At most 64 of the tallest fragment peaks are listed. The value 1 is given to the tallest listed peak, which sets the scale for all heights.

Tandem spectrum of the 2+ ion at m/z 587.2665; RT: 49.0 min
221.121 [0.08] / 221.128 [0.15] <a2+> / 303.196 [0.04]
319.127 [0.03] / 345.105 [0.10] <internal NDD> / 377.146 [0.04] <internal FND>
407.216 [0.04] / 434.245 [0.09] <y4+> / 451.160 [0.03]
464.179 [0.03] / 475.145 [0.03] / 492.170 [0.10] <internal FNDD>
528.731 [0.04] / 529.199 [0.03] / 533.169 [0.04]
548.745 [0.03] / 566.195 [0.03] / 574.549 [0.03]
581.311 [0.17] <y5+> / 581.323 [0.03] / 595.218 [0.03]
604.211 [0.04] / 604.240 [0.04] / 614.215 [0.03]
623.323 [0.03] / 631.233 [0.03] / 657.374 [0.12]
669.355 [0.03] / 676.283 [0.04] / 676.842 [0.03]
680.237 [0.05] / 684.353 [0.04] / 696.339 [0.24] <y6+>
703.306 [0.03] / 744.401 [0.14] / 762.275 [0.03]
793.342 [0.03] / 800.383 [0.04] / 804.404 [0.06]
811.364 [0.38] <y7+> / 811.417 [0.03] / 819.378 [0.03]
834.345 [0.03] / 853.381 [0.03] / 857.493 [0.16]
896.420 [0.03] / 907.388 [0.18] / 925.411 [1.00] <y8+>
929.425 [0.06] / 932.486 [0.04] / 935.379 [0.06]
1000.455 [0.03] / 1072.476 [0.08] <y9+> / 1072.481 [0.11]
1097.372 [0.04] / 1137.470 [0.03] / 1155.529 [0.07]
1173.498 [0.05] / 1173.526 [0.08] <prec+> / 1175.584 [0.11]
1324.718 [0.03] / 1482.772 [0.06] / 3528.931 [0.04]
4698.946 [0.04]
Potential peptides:
1. TFNDDFMGVK | 99%
Modifications: none
Monoisotopic mass: 1172.5172 Da
Mass error: +1.1 ppm
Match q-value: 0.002
Measured neutral mass: 1172.518 Da
Order not shown by the fragments: M7-K10

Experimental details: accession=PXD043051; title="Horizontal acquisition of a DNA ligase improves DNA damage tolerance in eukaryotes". Organism of origin: Adineta vaga. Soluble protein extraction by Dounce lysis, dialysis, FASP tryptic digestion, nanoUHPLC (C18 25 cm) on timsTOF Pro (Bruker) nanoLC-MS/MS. Recorded for this sample: material: whole animal soluble protein extract. Proteolysis: trypsin. Data were collected on timsTOF Pro.